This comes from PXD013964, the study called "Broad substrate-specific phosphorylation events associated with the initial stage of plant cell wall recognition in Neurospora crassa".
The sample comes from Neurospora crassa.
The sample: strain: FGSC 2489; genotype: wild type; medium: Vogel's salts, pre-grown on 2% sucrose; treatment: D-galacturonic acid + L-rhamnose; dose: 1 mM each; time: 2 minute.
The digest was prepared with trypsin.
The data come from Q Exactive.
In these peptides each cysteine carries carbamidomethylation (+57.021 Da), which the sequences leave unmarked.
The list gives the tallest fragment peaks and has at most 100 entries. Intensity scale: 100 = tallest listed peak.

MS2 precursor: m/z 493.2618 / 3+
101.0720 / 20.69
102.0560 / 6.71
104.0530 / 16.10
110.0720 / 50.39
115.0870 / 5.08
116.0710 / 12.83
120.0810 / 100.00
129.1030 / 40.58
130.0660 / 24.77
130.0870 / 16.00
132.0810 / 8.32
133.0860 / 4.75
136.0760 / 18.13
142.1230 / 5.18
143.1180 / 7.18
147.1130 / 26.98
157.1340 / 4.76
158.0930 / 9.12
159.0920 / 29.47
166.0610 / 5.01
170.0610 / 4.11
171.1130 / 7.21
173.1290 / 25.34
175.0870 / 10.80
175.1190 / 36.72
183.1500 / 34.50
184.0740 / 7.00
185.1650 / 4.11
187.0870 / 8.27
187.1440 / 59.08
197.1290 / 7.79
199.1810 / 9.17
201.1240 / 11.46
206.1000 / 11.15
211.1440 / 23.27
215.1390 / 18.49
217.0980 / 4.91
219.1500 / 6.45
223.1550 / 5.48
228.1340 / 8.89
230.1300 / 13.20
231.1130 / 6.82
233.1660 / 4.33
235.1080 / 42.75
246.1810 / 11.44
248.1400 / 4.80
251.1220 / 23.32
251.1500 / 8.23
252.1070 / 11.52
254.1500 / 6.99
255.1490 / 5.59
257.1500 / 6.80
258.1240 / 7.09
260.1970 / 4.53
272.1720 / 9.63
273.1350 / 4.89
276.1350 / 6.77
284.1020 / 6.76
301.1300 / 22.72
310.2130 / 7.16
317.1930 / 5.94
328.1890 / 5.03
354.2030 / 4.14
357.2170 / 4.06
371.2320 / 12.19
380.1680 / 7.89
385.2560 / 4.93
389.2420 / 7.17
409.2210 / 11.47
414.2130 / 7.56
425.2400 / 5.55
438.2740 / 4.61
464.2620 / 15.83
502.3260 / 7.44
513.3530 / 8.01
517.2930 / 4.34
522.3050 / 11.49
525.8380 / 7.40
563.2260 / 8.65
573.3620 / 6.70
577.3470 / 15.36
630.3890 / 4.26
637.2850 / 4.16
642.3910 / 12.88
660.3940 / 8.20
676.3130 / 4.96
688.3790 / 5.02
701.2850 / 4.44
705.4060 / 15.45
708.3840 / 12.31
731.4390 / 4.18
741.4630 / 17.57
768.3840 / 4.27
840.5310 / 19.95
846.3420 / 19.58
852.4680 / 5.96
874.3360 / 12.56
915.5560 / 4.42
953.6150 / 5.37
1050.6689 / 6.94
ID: DFYHLAAGTIE(me)VK
Probability: 0.75
Competing matches: another sequence or form - 0.25
Precursor neutral mass: 1476.764 Da
Peaks accounted for: {"120.0810": "imm(F)", "110.0720": "imm(H)", "235.1080": "a2", "129.1030": "y1-H2O", "147.1130": "y1", "136.0760": "imm(Y)", "130.0870": "y1-NH3", "642.3910": "y6-H2O", "371.2320": "y3-H2O", "246.1810": "y2", "563.2260": "b4", "660.3940": "y6", "414.2130": "int. YHL", "502.3260": "y4", "389.2420": "y3", "676.3130": "b5", "915.5560": "y9", "731.4390": "y7", "357.2170": "y7-H2O^2"}